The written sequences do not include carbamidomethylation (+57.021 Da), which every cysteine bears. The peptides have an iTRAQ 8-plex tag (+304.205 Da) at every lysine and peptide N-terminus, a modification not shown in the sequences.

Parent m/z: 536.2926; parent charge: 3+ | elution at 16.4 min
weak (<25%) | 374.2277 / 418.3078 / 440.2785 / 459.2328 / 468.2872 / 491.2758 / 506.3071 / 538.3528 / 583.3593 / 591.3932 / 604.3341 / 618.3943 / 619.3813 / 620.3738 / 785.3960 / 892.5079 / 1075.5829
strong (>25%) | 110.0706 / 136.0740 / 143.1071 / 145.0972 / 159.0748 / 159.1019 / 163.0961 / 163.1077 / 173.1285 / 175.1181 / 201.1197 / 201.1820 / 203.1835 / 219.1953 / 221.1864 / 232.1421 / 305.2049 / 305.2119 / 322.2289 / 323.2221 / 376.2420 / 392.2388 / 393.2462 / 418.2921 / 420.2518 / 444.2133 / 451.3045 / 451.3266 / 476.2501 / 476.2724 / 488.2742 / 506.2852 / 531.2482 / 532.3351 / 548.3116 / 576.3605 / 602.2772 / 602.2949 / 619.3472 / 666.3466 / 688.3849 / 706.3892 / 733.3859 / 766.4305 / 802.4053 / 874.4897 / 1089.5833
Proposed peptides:
1) SGGLSVSLASPDGR 99%
Modifications: only the fixed ones
Bond coverage: 10 of 13
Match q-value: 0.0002
From protein: AT-hook motif nuclear-localized protein (Ahy_A02g010081, A0A445EJ42)
Residues: 232-245
Organism: Arachis hypogaea
Residues the ladder does not order: S5-V6, P11-D12
Fragment annotation:
* 175.1181 = y(1)
* 232.1421 = y(2)
* 305.2119 = tag ion
* 392.2388 = b(1)
* 444.2133 = y(4)
* 488.2742 = b(3)-H2O
* 506.2852 = b(3)
* 531.2482 = y(5)
* 602.2949 = y(6)
* 619.3813 = b(4)
* 688.3849 = b(5)-H2O
* 802.4053 = y(8)
* 874.4897 = b(7)-H2O
* 892.5079 = b(7)

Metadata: Taxonomy: Arachis hypogaea. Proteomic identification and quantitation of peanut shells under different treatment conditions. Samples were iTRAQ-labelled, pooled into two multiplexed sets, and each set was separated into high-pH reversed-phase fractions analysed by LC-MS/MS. The sample: run type: fraction series; material: shell; extract: high-pH reversed-phase peptide fraction; itraq channels: mixed treatment conditions. Digested with trypsin. Acquisition was done on TripleTOF 5600.